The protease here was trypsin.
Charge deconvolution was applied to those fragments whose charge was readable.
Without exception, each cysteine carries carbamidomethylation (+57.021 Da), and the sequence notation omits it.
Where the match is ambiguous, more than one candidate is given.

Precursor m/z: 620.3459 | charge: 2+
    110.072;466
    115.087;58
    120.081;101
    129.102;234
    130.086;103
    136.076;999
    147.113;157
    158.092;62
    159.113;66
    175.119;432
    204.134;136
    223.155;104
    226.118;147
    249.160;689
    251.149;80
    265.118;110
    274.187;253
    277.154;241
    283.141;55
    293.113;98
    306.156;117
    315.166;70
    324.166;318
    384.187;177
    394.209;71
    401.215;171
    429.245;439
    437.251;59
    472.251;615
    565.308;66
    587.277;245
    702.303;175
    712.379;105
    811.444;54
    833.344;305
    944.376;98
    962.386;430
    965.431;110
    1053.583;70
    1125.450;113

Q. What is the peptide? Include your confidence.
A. SVHIQFVPQGK
Chance of being right: 0.99

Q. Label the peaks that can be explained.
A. 110.072 imm H; 120.081 imm F; 129.102 y1-18; 130.086 y1-17; 147.113 y1; 159.113 a2; 204.134 y2; 283.141 int(PQG); 306.156 b3-18; 315.166 y3-17; 324.166 b3; 429.245 y4; 437.251 b4; 472.251 int(QFVP); 565.308 b5; 712.379 b6; 811.444 b7; 1053.583 y9

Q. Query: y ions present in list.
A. y1, y2, y4 and y9.

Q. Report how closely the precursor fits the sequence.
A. Theoretical m/z 620.3459; mass error +0.1 ppm.